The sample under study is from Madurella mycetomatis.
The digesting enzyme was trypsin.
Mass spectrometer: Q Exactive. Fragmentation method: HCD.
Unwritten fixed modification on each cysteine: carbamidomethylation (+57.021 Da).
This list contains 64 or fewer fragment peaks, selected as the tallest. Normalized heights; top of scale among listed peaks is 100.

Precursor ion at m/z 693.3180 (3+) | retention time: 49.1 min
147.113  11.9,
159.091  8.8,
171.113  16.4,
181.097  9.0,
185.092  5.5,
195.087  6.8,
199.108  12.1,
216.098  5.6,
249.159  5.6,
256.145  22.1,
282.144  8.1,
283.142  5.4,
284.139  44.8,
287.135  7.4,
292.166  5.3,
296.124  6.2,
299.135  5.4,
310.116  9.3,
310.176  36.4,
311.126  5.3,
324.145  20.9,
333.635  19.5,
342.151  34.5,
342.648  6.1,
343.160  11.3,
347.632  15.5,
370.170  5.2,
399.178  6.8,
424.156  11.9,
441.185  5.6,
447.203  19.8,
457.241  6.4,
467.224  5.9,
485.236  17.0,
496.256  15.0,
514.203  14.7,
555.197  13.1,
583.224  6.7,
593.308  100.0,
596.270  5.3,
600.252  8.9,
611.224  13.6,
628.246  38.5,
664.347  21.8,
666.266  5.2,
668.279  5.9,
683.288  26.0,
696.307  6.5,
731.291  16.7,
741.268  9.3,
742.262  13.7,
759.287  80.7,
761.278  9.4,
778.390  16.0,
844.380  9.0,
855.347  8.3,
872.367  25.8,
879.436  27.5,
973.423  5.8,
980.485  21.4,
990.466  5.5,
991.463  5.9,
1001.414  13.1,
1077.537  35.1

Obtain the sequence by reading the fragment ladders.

The precursor has m/z 693.3180 and charge 3+, which gives a neutral mass of 2076.932 Da.

In the y series, reading runs from the C-terminus and begins at water plus a proton (19.018):
y1 147.113: +128.095 = K
y2 310.176: +163.063 = Y
y3 496.256: +186.080 = W
y4 593.308: +97.052 = P
y5 664.347: +71.039 = A
y6 778.390: +114.043 = N
y7 879.436: +101.046 = T
y8 980.485: +101.049 = T
y9 1077.537: +97.052 = P
From the last y ion to the intact peptide (MH+): 1000.40 = unidentified residues

Take a proton (1.007) as the start and read the b series from the N-terminus:
b? 399.178: +398.171 = unidentified residues
b? 514.203: +115.025 = D
b? 628.246: +114.043 = N
b? 759.287: +131.041 = M
b? 872.367: +113.080 = L/I
b? 1001.414: +129.047 = E

That gives <gap 398.171>DNMLEPTTNAPWYK; these steps do not settle the rest. Read L as L or I.

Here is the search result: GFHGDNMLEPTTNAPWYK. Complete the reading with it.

Gap 398.171 -> GFHG (398.170)
Its calculated mass is 2076.936 Da, and the precursor gives 2076.932.

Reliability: 0.99
Identified fragments: y1 (147.113) | y2 (310.176) | y3 (496.256) | y4 (593.308) | y5 (664.347) | y6 (778.390) | y7 (879.436) | y8 (980.485) | y9 (1077.537) | b4 (399.178) | b5 (514.203) | b6 (628.246) | b7 (759.287) | b8 (872.367) | b9 (1001.414) | y2-H2O (292.166) | b3-H2O (324.145) | b6-NH3 (611.224) | b7-NH3 (742.262) | b8-NH3 (855.347) | a6 (600.252) | a7 (731.291) | a8 (844.380) | a9 (973.423) | internal PT-CO (171.113) | internal PT-H2O (181.097) | internal HG (195.087) | internal PT (199.108) | internal TN (216.098) | internal PW-CO (256.145) | internal NAP (283.142) | internal PW (284.139) | internal TNA (287.135) | internal HGD (310.116) | internal HGDN (424.156) | internal PWY (447.203) | internal PTTNA (485.236) | immonium W (159.091)